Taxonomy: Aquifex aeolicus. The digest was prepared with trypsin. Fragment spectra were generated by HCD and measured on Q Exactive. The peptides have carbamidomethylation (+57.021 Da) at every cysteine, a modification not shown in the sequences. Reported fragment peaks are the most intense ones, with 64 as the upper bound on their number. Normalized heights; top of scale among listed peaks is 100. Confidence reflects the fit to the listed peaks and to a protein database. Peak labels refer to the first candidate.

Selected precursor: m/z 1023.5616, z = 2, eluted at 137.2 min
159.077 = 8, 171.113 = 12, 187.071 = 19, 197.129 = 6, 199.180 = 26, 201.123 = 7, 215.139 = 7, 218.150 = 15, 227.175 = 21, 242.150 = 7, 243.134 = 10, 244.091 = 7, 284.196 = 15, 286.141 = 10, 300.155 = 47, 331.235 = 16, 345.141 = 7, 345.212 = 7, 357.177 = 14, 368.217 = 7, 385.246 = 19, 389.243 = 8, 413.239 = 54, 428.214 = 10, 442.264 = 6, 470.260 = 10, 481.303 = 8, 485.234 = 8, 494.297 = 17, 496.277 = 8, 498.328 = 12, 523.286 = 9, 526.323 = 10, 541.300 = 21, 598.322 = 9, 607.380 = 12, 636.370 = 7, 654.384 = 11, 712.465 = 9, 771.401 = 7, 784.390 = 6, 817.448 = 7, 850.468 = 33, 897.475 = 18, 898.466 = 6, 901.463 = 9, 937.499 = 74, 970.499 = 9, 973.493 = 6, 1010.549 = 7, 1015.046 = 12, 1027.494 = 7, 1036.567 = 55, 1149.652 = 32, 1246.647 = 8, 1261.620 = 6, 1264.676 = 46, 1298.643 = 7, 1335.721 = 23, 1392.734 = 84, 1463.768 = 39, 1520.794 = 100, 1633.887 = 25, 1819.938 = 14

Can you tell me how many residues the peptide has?
Length: 21 residues.

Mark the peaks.
| m/z | ion |
|---|---|
| 218.150 | y2 +AK |
| 331.235 | y3 +L |
| 494.297 | y4 +Y |
| 607.380 | y5 +L |
| 850.468 | y8 +GGE |
| 937.499 | y9 +S |
| 1036.567 | y10 +V |
| 1149.652 | y11 +I |
| 1264.676 | y12 +D |
| 1335.721 | y13 +A |
| 1392.734 | y14 +G |
| 1463.768 | y15 +A |
| 1520.794 | y16 +G |
| 1633.887 | y17 +L |
| 817.448 | y17(2+) |
| 1819.938 | y19 +GE |
| 227.175 | b2 +LL |
| 284.196 | b3 +G |
| 413.239 | b4 +E |
| 526.323 | b5 +L |
| 654.384 | b7 +GA |
| 897.475 | b10 +GAD |
| 1010.549 | b11 +I |
| 201.123 | y2-17 |
| 901.463 | y19-18(2+) |
| 636.370 | b7-18 |
| 199.180 | a2 |
| 385.246 | a4 |
| 498.328 | a5 |
| 1015.046 | precursor-17(2+) |
| 159.077 | internal GE-28 |
| 171.113 | internal LG |
| 187.071 | internal GE |
| 215.139 | internal EL-28 |
| 242.150 | internal LGA |
| 243.134 | internal EL |
| 244.091 | internal GAD |
| 300.155 | internal LGE |
| 357.177 | internal GELG |

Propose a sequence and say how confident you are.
{"LLGELGAGADIVSGGELYLAK": "99%"}

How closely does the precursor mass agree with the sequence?
The deviation from the calculated m/z of 1023.5595 is +2.0 ppm.

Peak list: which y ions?
y2, y3, y4, y5, y8, y9, y10, y11, y12, y13, y14, y15, y16, y17 and y19.

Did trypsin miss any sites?
No missed sites.